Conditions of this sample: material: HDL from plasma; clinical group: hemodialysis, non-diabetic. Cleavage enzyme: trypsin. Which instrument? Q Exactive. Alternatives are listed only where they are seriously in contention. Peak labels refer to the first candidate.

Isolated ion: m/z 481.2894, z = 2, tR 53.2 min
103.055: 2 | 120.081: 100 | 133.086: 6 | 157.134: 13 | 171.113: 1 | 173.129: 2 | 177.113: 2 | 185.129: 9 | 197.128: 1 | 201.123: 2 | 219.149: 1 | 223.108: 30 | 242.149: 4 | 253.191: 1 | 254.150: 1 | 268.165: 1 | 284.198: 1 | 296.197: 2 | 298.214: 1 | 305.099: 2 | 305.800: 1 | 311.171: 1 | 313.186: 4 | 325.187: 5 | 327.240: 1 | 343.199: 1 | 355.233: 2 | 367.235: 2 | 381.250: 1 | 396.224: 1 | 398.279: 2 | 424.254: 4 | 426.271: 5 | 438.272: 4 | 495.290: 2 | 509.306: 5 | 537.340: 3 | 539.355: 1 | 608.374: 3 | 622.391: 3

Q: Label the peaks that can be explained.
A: y2 +FG (223.108), b2 +AL (185.129), b3 +L (298.214), b4 +G (355.233), b5 +A (426.271), b6 +L (539.355), b7-H2O (622.391), a2 (157.134), a4 (327.240), a5 (398.279), int(LG) (171.113), int(TV-CO) (173.129), int(TV) (201.123), int(LGA) (242.149), int(LLG) (284.198), int(GALT) (343.199), imm(F) (120.081)

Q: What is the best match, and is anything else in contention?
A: ALLGALTVFG
Estimated confidence: confident

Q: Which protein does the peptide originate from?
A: Secretoglobin family 3A member 1 (SCGB3A1, Q96QR1), residues 95 to 104.

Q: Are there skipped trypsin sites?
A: No missed cleavages.

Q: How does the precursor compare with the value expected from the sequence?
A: Since the calculated m/z is 481.2895, the error works out to -0.2 ppm.

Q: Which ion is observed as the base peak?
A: Peak m/z 120.081 -> imm(F): the immonium ion of phenylalanine.